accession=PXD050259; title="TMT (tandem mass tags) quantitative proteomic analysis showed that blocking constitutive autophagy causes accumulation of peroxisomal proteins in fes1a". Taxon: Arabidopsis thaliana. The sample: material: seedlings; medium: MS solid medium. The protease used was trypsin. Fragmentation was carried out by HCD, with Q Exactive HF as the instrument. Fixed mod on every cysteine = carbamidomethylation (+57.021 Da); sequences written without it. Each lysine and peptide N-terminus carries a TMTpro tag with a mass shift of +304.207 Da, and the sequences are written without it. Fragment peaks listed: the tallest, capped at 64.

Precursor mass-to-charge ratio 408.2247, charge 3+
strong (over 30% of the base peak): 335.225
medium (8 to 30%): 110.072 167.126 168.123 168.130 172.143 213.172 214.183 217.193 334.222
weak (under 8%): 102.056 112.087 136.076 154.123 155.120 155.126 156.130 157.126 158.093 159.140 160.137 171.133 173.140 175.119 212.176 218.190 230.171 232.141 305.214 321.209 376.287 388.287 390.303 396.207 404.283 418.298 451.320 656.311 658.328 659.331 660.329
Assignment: VYETHNR (confidence 0.90)
Molecular formula: C47[13C]7H84N14[15N]2O16 | Monoisotopic mass: 1221.6427 Da | Precursor mass error: +7.8 ppm | Intensity explained: 12% | Cleavages seen: 3 of 6 | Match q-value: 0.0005 | Residues the ladder does not order: E3-N6
Interpreted peaks:
102.056 → Imm-E
110.072 → Imm-H
112.087 → Imm-R-NH3
136.076 → Imm-Y
158.093 → y1-NH3
175.119 → y1
305.214 → intact tag
376.287 → a1
404.283 → b1
656.311 → y5